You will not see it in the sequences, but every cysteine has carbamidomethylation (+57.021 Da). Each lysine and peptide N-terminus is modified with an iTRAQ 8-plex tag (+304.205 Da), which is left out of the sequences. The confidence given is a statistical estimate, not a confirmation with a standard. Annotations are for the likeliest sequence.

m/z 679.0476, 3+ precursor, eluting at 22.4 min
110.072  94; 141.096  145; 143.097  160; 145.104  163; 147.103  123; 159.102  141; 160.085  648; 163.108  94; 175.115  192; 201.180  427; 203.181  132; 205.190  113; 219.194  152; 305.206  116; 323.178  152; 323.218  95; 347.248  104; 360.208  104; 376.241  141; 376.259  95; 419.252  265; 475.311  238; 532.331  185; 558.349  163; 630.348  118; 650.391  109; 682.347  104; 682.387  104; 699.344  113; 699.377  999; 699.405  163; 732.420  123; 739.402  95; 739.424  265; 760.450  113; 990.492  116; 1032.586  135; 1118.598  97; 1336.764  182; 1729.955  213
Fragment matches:
y6: 699.377
b1 +N: 419.252
b2 +I: 532.331
b4 +AE: 732.420
b7 +GKD: 1336.764
y6-NH3: 682.347
Candidate sequences:
- NIAEGKDPLEGQR, probability 90%
Modified residues: only the fixed ones
Chemical formula: C73[13C]14H147N25[15N]2O28
Error: -5.4 ppm
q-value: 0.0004
Observed mass: 2034.121 Da
Order taken from the database: A3-E4, G5-D7, P8-R13

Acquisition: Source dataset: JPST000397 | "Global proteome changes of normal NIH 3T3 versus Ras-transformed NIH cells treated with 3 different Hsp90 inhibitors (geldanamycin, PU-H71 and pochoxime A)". Sample from Mus musculus. Conditions of this sample: material: cultured fibroblast cells; time: 24 h treatment; medium: DMEM with 10% fetal bovine serum; mixed in run: normal NIH-3T3 and Ras-transformed NIH-3T3 cells treated with vehicle (DMSO), geldanamycin, PU-H71 or pochoxime A. Cleavage enzyme: trypsin. The peptides were measured on TripleTOF 5600.